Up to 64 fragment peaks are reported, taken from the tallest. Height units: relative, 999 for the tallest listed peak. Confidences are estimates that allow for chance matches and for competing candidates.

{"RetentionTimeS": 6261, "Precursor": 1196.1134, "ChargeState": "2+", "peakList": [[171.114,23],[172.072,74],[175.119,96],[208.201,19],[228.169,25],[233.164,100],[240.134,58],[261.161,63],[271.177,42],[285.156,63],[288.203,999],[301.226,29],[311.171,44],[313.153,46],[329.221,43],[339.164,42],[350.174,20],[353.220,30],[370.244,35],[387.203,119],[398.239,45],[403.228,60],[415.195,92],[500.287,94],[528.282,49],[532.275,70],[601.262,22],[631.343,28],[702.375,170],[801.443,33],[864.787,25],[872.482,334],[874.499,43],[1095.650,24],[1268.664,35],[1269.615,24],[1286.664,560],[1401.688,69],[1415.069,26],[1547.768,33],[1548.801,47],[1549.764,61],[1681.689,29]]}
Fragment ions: 175.119 (y1); 288.203 (y2); 403.228 (y3); 532.275 (y4); 631.343 (y5); 702.375 (y6); 801.443 (y7); 872.482 (y8); 1286.664 (y12); 1547.768 (y14); 261.161 (b2); 271.177 (y2-NH3); 1268.664 (y12-H2O); 1269.615 (y12-NH3); 528.282 (b5-NH3); 233.164 (a2); 171.114 (int. LG); 172.072 (int. GN); 285.156 (int. LGN); 398.239 (int. LLGN)
Proposed peptide: FLLGNLADFNPTTDAVAVEDLR, 99%
Precursor mass error: +0.2 ppm; Share of listed intensity explained: 74%; Order not shown by the fragments: F1-L2, L3-D8, F9-N10, P11-D14

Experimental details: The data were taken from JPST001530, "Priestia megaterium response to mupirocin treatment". Species: Priestia megaterium NBRC 15308 = ATCC 14581. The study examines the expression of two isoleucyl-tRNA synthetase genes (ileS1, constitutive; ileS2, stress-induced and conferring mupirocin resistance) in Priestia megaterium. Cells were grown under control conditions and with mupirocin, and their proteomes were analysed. Sample conditions: strain: NBRC 15308 (ATCC 14581). The proteins underwent trypsin digestion. Recorded on Q Exactive.